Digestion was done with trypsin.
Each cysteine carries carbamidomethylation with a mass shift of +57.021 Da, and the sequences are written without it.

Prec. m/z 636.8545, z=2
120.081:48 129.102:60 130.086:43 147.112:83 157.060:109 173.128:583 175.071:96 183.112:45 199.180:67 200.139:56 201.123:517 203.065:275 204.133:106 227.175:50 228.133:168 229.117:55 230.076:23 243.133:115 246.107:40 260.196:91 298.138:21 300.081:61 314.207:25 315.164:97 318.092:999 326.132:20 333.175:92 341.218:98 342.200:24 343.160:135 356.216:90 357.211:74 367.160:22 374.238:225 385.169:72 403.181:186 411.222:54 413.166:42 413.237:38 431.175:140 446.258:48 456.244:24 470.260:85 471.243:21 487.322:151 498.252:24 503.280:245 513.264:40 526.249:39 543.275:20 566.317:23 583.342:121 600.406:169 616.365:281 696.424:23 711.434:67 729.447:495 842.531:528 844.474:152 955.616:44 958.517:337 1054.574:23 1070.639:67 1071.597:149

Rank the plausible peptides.
SDDILEILNIK
Match confidence: almost certain, 99%

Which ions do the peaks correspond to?
147.11 = y1 | 260.20 = y2 | 374.24 = y3 | 487.32 = y4 | 600.41 = y5 | 729.45 = y6 | 842.53 = y7 | 955.62 = y8 | 1070.64 = y9 | 203.07 = b2 | 318.09 = b3 | 431.18 = b4 | 129.10 = y1-18 | 130.09 = y1-17 | 357.21 = y3-17 | 711.43 = y6-18 | 300.08 = b3-18 | 413.17 = b4-18 | 526.25 = b5-18 | 175.07 = a2 | 403.18 = a4 | 199.18 = int. IL-28 | 200.14 = int. LN-28 | 201.12 = int. DI-28 | 227.18 = int. IL | 228.13 = int. LN | 229.12 = int. DI | 243.13 = int. LE | 341.22 = int. ILN | 342.20 = int. DIL | 356.22 = int. ILE | 470.26 = int. EILN | 471.24 = int. DILE